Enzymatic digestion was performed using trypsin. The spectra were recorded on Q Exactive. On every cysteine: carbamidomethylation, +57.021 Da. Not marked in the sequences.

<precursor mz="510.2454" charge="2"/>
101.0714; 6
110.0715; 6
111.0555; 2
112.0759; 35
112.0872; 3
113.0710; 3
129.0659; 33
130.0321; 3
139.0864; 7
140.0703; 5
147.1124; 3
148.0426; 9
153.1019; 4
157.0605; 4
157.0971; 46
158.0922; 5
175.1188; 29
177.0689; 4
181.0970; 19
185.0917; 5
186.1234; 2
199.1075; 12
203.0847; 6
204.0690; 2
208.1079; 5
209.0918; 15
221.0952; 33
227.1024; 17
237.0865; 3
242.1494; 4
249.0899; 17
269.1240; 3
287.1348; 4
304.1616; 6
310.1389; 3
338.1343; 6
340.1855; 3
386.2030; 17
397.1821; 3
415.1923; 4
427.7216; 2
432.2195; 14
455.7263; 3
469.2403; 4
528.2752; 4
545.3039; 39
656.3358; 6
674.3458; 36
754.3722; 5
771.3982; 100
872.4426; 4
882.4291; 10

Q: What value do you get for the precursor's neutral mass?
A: 1018.476 Da, obtained as 2 × (m/z − 1.00728).

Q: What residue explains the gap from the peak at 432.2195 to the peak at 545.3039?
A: With a residue mass of 113.0841, leucine or isoleucine (L/I) matches the gap of 113.0844.

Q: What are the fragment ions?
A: 175.12 y1+; 304.16 y2+; 432.22 y3+; 545.30 y4+; 674.35 y5+; 771.40 y6+; 386.20 y6++; 872.44 y7+; 249.09 b2+; 158.09 y1-NH3+; 287.13 y2-NH3+; 415.19 y3-NH3+; 528.28 y4-NH3+; 656.34 y5-H2O+; 754.37 y6-NH3+; 427.72 y7-H2O++; 185.09 b2-CH4SO+; 221.10 a2+; 181.10 int. TP-H2O; 199.11 int. TP; 209.09 int. PE-H2O; 227.10 int. PE; 242.15 int. LQ; 340.19 int. PEL; 101.07 imm(Q); 112.09 imm(R-NH3)

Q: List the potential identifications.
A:
1. M[Oxidation]TPELQER, very high

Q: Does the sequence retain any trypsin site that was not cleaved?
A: Missed sites: 0.